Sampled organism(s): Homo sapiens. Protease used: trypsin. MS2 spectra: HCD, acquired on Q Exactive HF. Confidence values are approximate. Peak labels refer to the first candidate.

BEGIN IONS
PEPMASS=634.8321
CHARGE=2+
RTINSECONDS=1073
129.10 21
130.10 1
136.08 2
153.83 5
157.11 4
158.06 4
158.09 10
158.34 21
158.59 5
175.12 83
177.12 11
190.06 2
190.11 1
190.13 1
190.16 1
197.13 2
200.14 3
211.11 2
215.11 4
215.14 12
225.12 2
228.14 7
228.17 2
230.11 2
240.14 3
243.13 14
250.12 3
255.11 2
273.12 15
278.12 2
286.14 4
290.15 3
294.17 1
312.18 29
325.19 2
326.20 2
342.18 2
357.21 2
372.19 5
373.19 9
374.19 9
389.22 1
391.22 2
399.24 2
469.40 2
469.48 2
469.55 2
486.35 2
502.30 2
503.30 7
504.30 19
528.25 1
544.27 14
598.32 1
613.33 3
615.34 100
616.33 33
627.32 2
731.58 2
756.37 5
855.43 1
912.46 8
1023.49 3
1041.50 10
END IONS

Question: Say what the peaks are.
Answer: 175.12 = y1, 312.18 = y2, 158.09 = y1-17, 1041.50 = y9, 912.46 = y8, 756.37 = y6, 286.14 = int. EGV, 157.11 = y1-18, 1023.49 = y9-18, 357.21 = b3, 627.32 = y5, 228.17 = b2, 294.17 = y2-18, 528.25 = y4, 855.43 = y7

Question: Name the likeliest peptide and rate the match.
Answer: VKEGVEVTDHR, probability 99%

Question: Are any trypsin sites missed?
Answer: The sequence shows 1: after K2.